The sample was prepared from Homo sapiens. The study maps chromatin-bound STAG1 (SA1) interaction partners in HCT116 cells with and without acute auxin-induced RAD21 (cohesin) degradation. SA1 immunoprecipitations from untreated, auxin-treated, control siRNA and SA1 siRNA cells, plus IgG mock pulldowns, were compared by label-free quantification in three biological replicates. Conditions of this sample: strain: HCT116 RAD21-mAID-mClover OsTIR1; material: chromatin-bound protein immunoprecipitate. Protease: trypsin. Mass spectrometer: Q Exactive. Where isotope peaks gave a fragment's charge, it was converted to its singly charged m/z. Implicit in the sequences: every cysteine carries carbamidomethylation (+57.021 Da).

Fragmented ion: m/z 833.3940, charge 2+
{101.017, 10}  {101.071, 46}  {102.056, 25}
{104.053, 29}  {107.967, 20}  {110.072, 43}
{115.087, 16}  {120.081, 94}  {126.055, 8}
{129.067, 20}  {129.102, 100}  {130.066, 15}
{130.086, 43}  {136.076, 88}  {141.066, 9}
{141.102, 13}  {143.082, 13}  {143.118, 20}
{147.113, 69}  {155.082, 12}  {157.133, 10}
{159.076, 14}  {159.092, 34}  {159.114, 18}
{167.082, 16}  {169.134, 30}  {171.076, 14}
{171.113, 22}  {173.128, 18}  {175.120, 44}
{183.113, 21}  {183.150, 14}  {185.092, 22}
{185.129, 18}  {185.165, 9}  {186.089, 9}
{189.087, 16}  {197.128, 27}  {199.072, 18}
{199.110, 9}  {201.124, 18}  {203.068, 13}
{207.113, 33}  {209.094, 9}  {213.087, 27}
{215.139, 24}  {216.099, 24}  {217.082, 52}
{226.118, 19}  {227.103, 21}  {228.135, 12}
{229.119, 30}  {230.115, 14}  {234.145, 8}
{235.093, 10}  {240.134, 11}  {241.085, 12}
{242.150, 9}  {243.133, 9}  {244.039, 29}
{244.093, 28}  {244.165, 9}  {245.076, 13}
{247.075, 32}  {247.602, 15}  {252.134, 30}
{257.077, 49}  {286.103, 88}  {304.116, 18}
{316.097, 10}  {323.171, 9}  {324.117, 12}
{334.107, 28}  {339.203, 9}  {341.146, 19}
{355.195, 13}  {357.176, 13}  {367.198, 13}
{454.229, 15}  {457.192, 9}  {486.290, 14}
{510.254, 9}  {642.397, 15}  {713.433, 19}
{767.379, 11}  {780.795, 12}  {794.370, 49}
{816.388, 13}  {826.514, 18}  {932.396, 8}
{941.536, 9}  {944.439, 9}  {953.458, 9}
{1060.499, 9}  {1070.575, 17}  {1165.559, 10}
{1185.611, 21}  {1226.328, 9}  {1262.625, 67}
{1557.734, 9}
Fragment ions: 486.29 (y5), 642.40 (y6), 713.43 (y7), 826.51 (y8), 941.54 (y9), 1070.58 (y10), 1185.61 (y11), 247.08 (b2), 334.11 (b3), 316.10 (b3-18), 102.06 (immonium E), 104.05 (immonium M), 120.08 (immonium F)
Putative peptide: MDSFDEDLARPSGLL (0.90)
Modifications: none | Elemental formula: C71H112N18O26S | Precursor mass error: +1.1 ppm | Backbone bonds with an ion: 9 of 14 | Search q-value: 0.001 | Protein match: Thyroid hormone receptor-associated protein 3 (THRAP3, Q9Y2W1) | Location: 573-587 | Species: Homo sapiens | Neutral mass: 1664.773 Da | Cleavage: one end was not made by the enzyme | Order not shown by the fragments: M1-D2, P11-L15